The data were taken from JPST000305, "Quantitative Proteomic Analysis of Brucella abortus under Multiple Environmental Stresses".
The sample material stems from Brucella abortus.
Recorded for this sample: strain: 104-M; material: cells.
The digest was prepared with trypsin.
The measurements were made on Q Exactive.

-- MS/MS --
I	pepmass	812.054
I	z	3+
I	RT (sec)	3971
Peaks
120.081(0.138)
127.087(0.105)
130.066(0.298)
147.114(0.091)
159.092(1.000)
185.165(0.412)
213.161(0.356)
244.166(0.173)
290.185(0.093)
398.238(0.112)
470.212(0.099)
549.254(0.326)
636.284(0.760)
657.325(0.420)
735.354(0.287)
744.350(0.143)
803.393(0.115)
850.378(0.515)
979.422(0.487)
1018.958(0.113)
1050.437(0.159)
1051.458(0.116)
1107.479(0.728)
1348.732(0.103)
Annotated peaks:
120.081,F immonium
130.066,y2-17^2
147.114,y1
159.092,W immonium
185.165,a2
213.161,b2
398.238,b4
549.254,y5
636.284,y6
657.325,int PPFSLD
735.354,y7
850.378,y8
979.422,y9
1018.958,y19^2
1107.479,y11
Ranked matches:
  VIANPPFSLDSWGAEDVSGDTEK - 90%
Modifications: none | Formula: C107H160N26O39 | Explained intensity: 85% | Species: Brucella abortus | Measured neutral mass: 2433.140 Da | Residues whose order the peaks leave open: V1-I2, A3-N4, P5-W12, G13-A14, G19-E22